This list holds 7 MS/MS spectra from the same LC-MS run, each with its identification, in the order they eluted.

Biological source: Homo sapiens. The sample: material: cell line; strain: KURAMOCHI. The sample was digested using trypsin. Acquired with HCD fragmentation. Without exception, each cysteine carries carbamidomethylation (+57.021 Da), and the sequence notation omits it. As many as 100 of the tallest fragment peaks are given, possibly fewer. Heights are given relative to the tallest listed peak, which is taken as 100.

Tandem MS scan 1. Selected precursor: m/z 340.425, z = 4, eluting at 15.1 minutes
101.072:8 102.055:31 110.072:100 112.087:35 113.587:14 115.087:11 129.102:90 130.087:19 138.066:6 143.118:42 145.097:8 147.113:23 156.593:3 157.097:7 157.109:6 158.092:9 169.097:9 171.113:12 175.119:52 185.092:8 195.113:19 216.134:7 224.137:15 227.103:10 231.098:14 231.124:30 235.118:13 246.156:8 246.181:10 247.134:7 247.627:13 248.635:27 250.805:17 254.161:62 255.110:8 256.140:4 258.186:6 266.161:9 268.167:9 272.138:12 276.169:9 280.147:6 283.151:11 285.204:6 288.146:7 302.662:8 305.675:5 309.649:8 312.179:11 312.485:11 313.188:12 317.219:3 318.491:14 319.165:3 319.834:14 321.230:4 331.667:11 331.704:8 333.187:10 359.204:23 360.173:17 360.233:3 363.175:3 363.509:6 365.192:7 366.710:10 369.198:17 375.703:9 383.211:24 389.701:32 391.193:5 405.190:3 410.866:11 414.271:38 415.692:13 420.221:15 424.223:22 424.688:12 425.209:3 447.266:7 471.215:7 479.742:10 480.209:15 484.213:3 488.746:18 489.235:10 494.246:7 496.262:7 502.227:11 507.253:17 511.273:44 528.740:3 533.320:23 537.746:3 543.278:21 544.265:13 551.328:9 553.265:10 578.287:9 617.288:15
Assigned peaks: 147.113 -> y(1)+, 360.233 -> y(3)+, 447.266 -> y(4)+, 224.137 -> y(4)++, 366.710 -> y(6)++, 424.223 -> y(7)++, 283.151 -> y(7)+++, 488.746 -> y(8)++, 553.265 -> y(9)++, 254.161 -> b(2)+, 528.740 -> b(9)++, 129.102 -> y(1)-H2O+, 130.087 -> y(1)-NH3+, 285.204 -> y(2)-H2O+, 280.147 -> y(5)-NH3++, 479.742 -> y(8)-H2O++, 544.265 -> y(9)-H2O++, 365.192 -> b(3)-H2O+, 102.055 -> imm. E, 112.087 -> imm. R-NH3
Peptide call: RPEEDRESGRK 99%
Calculated mass: 1357.6698 Da
Source protein: Serine/threonine-protein kinase MARK2 (MARK2, Q7KZI7)
Taxon: Homo sapiens

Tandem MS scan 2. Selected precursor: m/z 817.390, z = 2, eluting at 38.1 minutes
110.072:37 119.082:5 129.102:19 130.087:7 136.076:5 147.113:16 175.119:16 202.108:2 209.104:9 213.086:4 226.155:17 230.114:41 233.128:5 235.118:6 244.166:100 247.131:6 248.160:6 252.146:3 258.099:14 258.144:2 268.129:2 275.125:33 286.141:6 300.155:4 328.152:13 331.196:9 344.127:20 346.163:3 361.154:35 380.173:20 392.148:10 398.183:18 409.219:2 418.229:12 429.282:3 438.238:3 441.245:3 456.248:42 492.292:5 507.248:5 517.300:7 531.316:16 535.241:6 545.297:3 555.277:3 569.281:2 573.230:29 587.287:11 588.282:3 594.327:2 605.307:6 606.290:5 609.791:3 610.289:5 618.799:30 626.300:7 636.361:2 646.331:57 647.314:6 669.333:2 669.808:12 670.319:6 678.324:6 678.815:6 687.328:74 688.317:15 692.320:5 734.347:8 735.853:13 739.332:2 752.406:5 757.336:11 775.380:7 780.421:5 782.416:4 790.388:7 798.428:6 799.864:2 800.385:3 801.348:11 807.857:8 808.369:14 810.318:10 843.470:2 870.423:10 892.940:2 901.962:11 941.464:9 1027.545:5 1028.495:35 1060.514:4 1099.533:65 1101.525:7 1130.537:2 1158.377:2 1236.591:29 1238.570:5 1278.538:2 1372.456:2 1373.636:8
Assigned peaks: 175.119 -> y(1)+, 569.281 -> y(4)+, 626.300 -> y(5)+, 757.336 -> y(6)+, 870.423 -> y(7)+, 941.464 -> y(8)+, 1028.495 -> y(9)+, 1099.533 -> y(10)+, 1236.591 -> y(11)+, 618.799 -> y(11)++, 1373.636 -> y(12)+, 687.328 -> y(12)++, 735.853 -> y(13)++, 398.183 -> b(3)+, 535.241 -> b(4)+, 739.332 -> y(6)-H2O+, 609.791 -> y(11)-H2O++, 610.289 -> y(11)-NH3++, 678.324 -> y(12)-H2O++, 678.815 -> y(12)-NH3++, 380.173 -> b(3)-H2O+, 233.128 -> a(2)+, 507.248 -> a(4)+, 230.114 -> int ASA, 346.163 -> int HHA, 110.072 -> imm. H, 136.076 -> imm. Y
Peptide call: YPHHASAIMGHQER 99%
Calculated mass: 1632.7579 Da
Source protein: Sickle tail protein homolog (KIAA1217, Q5T5P2)
Taxon: Homo sapiens

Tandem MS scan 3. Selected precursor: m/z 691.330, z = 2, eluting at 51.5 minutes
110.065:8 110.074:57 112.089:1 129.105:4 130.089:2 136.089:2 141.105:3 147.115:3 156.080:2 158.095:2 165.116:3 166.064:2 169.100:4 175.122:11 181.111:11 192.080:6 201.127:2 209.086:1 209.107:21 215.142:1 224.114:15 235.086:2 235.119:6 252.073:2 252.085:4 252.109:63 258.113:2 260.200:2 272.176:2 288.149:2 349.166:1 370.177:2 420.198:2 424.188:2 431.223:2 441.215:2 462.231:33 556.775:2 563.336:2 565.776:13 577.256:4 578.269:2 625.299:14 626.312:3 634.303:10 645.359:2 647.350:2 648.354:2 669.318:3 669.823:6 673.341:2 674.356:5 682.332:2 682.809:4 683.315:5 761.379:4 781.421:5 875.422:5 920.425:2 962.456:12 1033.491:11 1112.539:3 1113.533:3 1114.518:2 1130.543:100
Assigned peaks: 462.231 -> y(4)+, 577.256 -> y(5)+, 761.379 -> y(7)+, 875.422 -> y(8)+, 962.456 -> y(9)+, 1033.491 -> y(10)+, 1130.543 -> y(11)+, 565.776 -> y(11)++, 634.303 -> y(12)++, 252.109 -> b(2)+, 349.166 -> b(3)+, 420.198 -> b(4)+, 920.425 -> b(9)+, 158.095 -> y(1)-NH3+, 1112.539 -> y(11)-H2O+, 556.775 -> y(11)-H2O++, 625.299 -> y(12)-H2O++, 224.114 -> a(2)+, 682.809 -> prec-NH3++, 235.119 -> int HP, 110.074 -> imm. H, 683.315 -> prec-NH3++ 13C
Peptide call: [+43.0058]-AHPASNAIDGTER 99%
Calculated mass: 1380.6382 Da
Source protein: Laminin subunit alpha-5 (LAMA5, O15230)
Taxon: Homo sapiens

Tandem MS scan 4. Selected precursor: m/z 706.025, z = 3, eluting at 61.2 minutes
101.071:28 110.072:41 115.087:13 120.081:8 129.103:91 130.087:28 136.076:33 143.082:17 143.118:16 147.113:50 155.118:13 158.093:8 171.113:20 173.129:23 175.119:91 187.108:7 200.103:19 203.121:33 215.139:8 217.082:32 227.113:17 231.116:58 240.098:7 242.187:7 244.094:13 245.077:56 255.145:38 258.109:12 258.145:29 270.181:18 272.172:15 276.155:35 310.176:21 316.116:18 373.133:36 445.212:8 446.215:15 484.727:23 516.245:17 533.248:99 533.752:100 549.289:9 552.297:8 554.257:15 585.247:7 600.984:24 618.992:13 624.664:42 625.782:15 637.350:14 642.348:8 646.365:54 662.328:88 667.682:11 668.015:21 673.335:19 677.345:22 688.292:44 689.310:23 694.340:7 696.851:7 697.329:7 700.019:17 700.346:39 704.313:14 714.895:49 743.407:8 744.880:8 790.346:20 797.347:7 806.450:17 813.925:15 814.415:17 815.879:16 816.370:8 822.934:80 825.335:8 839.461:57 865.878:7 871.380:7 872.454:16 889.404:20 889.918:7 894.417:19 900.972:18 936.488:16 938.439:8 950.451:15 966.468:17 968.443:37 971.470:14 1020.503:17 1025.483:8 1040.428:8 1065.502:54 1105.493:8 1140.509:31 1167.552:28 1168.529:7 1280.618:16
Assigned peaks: 175.119 -> y(1)+, 646.365 -> y(11)++, 714.895 -> y(12)++, 822.934 -> y(14)++, 872.454 -> y(15)++, 900.972 -> y(16)++, 600.984 -> y(16)+++, 936.488 -> y(17)++, 624.664 -> y(17)+++, 667.682 -> y(18)+++, 245.077 -> b(2)+, 316.116 -> b(3)+, 373.133 -> b(4)+, 688.292 -> b(7)+, 825.335 -> b(8)+, 971.470 -> b(18)++, 158.093 -> y(1)-NH3+, 637.350 -> y(11)-H2O++, 813.925 -> y(14)-H2O++, 814.415 -> y(14)-NH3++, 217.082 -> a(2)+, 797.347 -> a(8)+, 700.019 -> prec-H2O+++, 700.346 -> prec-NH3+++, 240.098 -> int EAG-H2O, 258.109 -> int EAG, 110.072 -> imm. H, 668.015 -> y(18)+++ 13C
Peptide call: DEAGVSEHPEAPAREPLRR 90%
Calculated mass: 2115.0457 Da
Source protein: Rho guanine nucleotide exchange factor 5 (ARHGEF5, Q12774)
Taxon: Homo sapiens

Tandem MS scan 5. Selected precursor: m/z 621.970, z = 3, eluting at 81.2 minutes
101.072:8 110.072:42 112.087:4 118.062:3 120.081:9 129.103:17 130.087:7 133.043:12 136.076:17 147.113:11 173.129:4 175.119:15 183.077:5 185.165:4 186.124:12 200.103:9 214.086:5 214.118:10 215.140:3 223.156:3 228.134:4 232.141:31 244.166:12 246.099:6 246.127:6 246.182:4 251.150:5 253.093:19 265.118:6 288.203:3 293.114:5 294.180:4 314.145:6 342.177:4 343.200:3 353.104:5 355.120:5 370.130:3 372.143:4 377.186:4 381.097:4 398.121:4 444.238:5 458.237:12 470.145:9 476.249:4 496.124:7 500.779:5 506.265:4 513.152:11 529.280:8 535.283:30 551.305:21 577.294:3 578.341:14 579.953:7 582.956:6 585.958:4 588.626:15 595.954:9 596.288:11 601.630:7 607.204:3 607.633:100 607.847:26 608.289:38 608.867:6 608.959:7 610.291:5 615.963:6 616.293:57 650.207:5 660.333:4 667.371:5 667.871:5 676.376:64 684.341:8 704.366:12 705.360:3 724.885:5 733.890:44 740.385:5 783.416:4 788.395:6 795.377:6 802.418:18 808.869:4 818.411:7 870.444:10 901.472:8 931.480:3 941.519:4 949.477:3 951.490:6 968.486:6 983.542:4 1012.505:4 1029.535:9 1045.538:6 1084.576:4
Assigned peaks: 175.119 -> y(1)+, 232.141 -> y(2)+, 458.237 -> y(4)+, 444.238 -> y(8)++, 500.779 -> y(9)++, 551.305 -> y(10)++, 607.847 -> y(11)++, 676.376 -> y(12)++, 733.890 -> y(13)++, 802.418 -> y(14)++, 535.283 -> y(14)+++, 588.626 -> y(15)+++, 398.121 -> b(3)+, 513.152 -> b(4)+, 650.207 -> b(5)+, 684.341 -> y(6)-NH3+, 783.416 -> y(7)-NH3+, 870.444 -> y(8)-NH3+, 1084.576 -> y(10)-NH3+, 667.371 -> y(12)-H2O++, 724.885 -> y(13)-H2O++, 370.130 -> a(3)+, 615.963 -> prec-H2O+++, 616.293 -> prec-NH3+++, 110.072 -> imm. H, 112.087 -> imm. R-NH3, 133.043 -> imm. C(cam), 667.871 -> y(12)-H2O++ 13C
Peptide call: [+43.0058]-GCHDHLTLSVSRPEGR 99%
Calculated mass: 1862.8806 Da
Source protein: PDZ and LIM domain protein 4 (PDLIM4, P50479)
Taxon: Homo sapiens

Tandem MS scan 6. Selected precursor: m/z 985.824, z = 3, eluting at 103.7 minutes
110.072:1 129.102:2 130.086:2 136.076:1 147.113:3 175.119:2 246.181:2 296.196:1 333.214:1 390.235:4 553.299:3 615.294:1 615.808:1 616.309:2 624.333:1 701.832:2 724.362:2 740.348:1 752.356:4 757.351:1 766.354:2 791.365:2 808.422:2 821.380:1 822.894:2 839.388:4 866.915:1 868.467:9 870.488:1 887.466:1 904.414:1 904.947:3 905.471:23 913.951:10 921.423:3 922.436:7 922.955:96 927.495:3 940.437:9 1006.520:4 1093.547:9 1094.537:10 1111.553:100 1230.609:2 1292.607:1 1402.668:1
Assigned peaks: 147.113 -> y(1)+, 246.181 -> y(2)+, 333.214 -> y(3)+, 390.235 -> y(4)+, 553.299 -> y(5)+, 624.333 -> y(6)+, 808.422 -> y(8)+, 905.471 -> y(9)+, 1006.520 -> y(10)+, 1093.547 -> y(11)+, 1230.609 -> y(12)+, 615.808 -> y(12)++, 1402.668 -> y(14)+, 701.832 -> y(14)++, 766.354 -> y(15)++, 822.894 -> y(16)++, 922.955 -> y(18)++, 1111.553 -> b(9)+, 129.102 -> y(1)-H2O+, 130.086 -> y(1)-NH3+, 887.466 -> y(9)-H2O+, 757.351 -> y(15)-H2O++, 913.951 -> y(18)-H2O++, 1094.537 -> b(9)-NH3+, 110.072 -> imm. H, 136.076 -> imm. Y, 616.309 -> y(12)++ 13C
Peptide call: [+43.0058]-STVHEILCKLSLEGDHSTPPSAYGSVK 99%
Calculated mass: 2954.4444 Da

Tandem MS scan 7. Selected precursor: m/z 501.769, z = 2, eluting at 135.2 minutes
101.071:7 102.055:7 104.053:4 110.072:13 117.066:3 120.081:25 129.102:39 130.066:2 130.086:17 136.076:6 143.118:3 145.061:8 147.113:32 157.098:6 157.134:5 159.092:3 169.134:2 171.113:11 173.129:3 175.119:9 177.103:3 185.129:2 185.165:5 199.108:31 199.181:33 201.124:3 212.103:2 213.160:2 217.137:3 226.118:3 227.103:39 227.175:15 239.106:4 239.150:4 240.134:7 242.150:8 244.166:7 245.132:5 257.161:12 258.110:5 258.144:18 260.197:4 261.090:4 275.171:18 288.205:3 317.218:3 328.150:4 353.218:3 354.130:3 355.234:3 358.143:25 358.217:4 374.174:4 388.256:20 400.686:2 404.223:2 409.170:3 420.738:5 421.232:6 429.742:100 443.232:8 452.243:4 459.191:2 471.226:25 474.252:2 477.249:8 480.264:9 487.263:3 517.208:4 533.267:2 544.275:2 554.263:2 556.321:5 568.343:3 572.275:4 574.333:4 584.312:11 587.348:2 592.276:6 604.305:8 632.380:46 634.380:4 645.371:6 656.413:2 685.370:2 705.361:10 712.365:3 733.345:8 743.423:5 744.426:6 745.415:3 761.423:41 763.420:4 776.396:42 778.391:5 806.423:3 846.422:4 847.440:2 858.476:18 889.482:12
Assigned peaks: 147.113 -> y(1)+, 275.171 -> y(2)+, 388.256 -> y(3)+, 632.380 -> y(5)+, 761.423 -> y(6)+, 858.476 -> y(7)+, 429.742 -> y(7)++, 145.061 -> b(1)+, 129.102 -> y(1)-H2O+, 130.086 -> y(1)-NH3+, 257.161 -> y(2)-H2O+, 258.144 -> y(2)-NH3+, 420.738 -> y(7)-H2O++, 421.232 -> y(7)-NH3++, 117.066 -> a(1)+, 355.234 -> int IIQ, 358.143 -> int PEM, 358.217 -> int MII, 374.174 -> int EMI, 471.226 -> int PEMI, 584.312 -> int PEMII, 712.365 -> int PEMIIQ, 101.071 -> imm. Q, 102.055 -> imm. E, 104.053 -> imm. M
Peptide call: [+43.0058]-TPEMIIQK 99%
Calculated mass: 1001.5216 Da
Source protein: Neuroblast differentiation-associated protein AHNAK (AHNAK, Q09666)
Taxon: Homo sapiens